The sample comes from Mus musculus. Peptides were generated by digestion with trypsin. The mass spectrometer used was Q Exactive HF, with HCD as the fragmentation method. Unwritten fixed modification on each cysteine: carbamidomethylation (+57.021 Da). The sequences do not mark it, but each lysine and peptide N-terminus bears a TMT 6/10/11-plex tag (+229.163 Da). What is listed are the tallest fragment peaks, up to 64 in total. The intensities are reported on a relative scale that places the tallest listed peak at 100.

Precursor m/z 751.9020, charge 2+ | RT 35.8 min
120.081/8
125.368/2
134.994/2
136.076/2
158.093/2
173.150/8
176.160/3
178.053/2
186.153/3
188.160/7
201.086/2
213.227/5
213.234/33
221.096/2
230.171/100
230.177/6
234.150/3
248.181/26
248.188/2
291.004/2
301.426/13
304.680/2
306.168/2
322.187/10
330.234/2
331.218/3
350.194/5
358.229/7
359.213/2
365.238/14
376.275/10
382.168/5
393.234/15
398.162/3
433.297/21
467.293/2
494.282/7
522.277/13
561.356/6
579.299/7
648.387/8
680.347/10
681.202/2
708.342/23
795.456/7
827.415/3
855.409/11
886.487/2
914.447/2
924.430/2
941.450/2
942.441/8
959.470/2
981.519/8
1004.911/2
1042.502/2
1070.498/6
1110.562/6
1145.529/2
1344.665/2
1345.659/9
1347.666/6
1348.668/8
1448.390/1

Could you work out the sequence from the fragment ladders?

A neutral mass of 1501.789 Da follows from the precursor at m/z 751.9020 with charge 2+.

From the C-terminus, the y series, with water plus one proton (19.018) as its origin:
y1 376.275: +357.257 = K(+229.16)
y2 433.297: +57.022 = G
y3 561.356: +128.059 = Q
y4 648.387: +87.031 = S
y5 795.456: +147.069 = F
y? 981.519: +186.063 = a gap that fits W, or A + D, or E + G (order open)
y? 1110.562: +129.043 = E
Spacing between the final y ion and MH+: 392.23 = Y with the terminal +229.16

The b-ion series, read from the N-terminus, with a start of 1.007 (one proton):
b1 393.234: +392.227 = Y with the terminal +229.16
b2 522.277: +129.043 = E
b3 579.299: +57.022 = G
b4 708.342: +129.043 = E
b5 855.409: +147.067 = F
b6 942.441: +87.032 = S
b7 1070.498: +128.057 = Q
Spacing between the final b ion and MH+ minus water: 414.29 = a gap that fits G + K(+229.16) (order open)

The spectrum is assigned to YEGEFSQGK, calculated mass 1501.782 Da.

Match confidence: very high
Fragment annotation: imm F 120.081, imm Y 136.076, cleaved tag 230.171, a1 365.238, y1 376.275, b1 393.234, y2 433.297, a2 494.282, b2 522.277, y3 561.356, b3 579.299, y4 648.387, a4 680.347, b4 708.342, y5 795.456, a5 827.415, b5 855.409, a6 914.447, b6-H2O 924.430, b6 942.441, y7 981.519, a7 1042.502, b7 1070.498, y8 1110.562